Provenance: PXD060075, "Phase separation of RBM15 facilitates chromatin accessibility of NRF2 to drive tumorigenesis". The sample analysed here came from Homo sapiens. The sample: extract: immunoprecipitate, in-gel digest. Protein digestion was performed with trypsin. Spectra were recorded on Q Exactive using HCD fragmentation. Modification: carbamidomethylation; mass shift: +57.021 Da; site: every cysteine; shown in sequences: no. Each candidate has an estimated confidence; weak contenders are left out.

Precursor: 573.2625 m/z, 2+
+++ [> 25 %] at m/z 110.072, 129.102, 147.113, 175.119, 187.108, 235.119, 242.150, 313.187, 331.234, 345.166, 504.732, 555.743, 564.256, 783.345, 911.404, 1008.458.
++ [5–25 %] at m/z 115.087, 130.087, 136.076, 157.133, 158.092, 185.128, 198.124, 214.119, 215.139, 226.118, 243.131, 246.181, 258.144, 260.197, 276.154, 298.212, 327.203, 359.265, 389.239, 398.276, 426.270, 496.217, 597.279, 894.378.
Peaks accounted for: 175.119 = y1 +R, 597.279 = y4 +QMY, 783.345 = y6 +GE, 911.404 = y7 +Q, 1008.458 = y8 +P, 504.732 = y8^2, 235.119 = b2 +HP, 158.092 = y1-NH3, 894.378 = y7-NH3, 496.217 = y8-NH3^2, 345.166 = b3-H2O, 564.256 = precursor-H2O^2, 198.124 = int. PQ-CO, 226.118 = int. PQ, 110.072 = imm. H, 136.076 = imm. Y
Call: HPQGEQMYR (confidence 99%)
PTMs: none; Formula: C48H72N16O15S; Precursor error: +1.8 ppm; Backbone bonds with an ion: 5 of 8; Protein: Plectin (PLEC, Q15149); Protein positions: 601-609; Measured neutral mass: 1144.510 Da